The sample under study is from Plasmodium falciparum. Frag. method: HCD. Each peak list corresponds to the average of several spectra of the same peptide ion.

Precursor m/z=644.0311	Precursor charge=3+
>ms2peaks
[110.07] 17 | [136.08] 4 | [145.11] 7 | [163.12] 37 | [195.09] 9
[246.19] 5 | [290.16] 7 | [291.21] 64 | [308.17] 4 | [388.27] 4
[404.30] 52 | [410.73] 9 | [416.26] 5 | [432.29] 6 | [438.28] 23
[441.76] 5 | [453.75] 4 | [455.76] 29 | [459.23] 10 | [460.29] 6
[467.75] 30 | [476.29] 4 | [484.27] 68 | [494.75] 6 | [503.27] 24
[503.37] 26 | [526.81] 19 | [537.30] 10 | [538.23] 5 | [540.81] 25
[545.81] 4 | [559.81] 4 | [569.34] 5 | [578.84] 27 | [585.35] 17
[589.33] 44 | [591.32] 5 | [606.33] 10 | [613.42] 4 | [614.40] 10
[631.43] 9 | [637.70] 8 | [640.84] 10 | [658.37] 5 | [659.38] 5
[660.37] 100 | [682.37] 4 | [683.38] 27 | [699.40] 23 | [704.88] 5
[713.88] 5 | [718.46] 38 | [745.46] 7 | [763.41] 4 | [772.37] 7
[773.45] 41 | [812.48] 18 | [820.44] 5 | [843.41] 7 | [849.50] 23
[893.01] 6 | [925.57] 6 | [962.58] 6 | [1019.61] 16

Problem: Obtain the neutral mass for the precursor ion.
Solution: 1929.071 Da; that is (m/z − 1.00728) times 3.

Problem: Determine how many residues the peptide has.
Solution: The peptide is 14 residues long.

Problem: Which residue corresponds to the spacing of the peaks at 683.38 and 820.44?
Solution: For a gap of 137.06, the match is histidine (H), with residue mass 137.06.

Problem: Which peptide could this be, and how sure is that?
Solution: [iTRAQ4plex]-E[Glu->pyro-Glu]SLLNHNAIINFFK[iTRAQ4plex] [99%]

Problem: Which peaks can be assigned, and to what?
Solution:
| m/z | ion |
|---|---|
| 291.21 | y1 |
| 467.75 | b7²⁺ |
| 683.38 | b5 |
| 503.27 | b8²⁺ |
| 438.28 | y2 |
| 699.40 | y4 |
| 812.48 | y5 |
| 110.07 | Imm-H |
| 585.35 | y3 |
| 459.23 | b7-NH3²⁺ |
| 410.73 | b6²⁺ |
| 145.11 | cleaved tag |
| 494.75 | b8-NH3²⁺ |
| 925.57 | y6 |
| 569.34 | b4 |
| 820.44 | b6 |
| 559.81 | b9²⁺ |
| 682.37 | y4-NH3 |

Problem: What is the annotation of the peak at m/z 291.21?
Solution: mz=291.21; ion=y1; description=the last residue (K), charge 1+

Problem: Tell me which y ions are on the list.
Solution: y1, y2, y3, y4, y5 and y6.